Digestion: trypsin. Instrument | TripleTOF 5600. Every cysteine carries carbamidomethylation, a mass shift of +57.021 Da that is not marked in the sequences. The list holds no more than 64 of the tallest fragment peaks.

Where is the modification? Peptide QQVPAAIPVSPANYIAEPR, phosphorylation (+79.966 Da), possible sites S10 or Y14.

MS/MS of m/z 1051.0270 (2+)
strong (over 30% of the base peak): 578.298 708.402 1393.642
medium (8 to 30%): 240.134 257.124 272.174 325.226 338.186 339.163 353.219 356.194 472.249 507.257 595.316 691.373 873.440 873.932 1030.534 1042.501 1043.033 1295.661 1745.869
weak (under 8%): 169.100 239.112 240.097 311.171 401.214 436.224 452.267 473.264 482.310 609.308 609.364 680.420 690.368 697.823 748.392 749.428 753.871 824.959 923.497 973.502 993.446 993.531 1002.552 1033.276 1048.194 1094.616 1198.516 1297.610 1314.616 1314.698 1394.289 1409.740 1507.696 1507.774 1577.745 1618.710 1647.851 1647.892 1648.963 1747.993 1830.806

Agreement with y6 at 748.392 and y9 at 1030.534 is found for S10 but not for Y14. The site is S10, and the peptide is written QQVPAAIPVS(ph)PANYIAEPR.

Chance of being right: 0.99
Explained peaks:
| m/z | ion |
|---|---|
| 239.112 | b2-H2O |
| 240.097 | b2-NH3 |
| 240.134 | int PAA |
| 257.124 | b2 |
| 272.174 | y2 |
| 338.186 | b3-H2O |
| 339.163 | b3-NH3 |
| 353.219 | int PAAI |
| 356.194 | b3 |
| 401.214 | y3 |
| 436.224 | b4-NH3 |
| 472.249 | y4 |
| 507.257 | b5-NH3 |
| 578.298 | b6-NH3 |
| 595.316 | b6 |
| 691.373 | b7-NH3 |
| 708.402 | b7 |
| 748.392 | y6 |
| 753.871 | y13++ |
| 873.440 | y16++ |
| 1030.534 | y9 |
| 1042.501 | parent-NH3++ |
| 1295.661 | y12-H3PO4 |
| 1393.642 | y12 |
| 1577.745 | y14 |
| 1647.892 | y16-H3PO4 |
| 1745.869 | y16 |